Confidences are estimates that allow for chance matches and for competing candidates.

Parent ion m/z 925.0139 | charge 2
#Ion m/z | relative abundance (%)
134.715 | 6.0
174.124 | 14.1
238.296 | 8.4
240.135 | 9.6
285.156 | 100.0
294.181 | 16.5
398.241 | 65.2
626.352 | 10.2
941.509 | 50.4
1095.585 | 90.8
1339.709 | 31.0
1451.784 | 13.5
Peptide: (+57.02)-VQILDKPGPPGGPIEFK
Estimated confidence: 0.40
Could also be: none found
Observed mass: 1848.013 Da
Marked peaks:
y2 294.181
y9 941.509
y11 1095.585
y14 1451.784
b2 285.156
b3 398.241
b5 626.352

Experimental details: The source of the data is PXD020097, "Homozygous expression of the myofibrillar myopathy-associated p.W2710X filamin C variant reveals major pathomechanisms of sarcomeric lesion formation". The sample derives from Mus musculus. Conditions of this sample: material: soleus muscle fiber sarcoplasm, laser-microdissected; extract: tryptic digest. The digesting enzyme was trypsin. Instrument used: Q Exactive.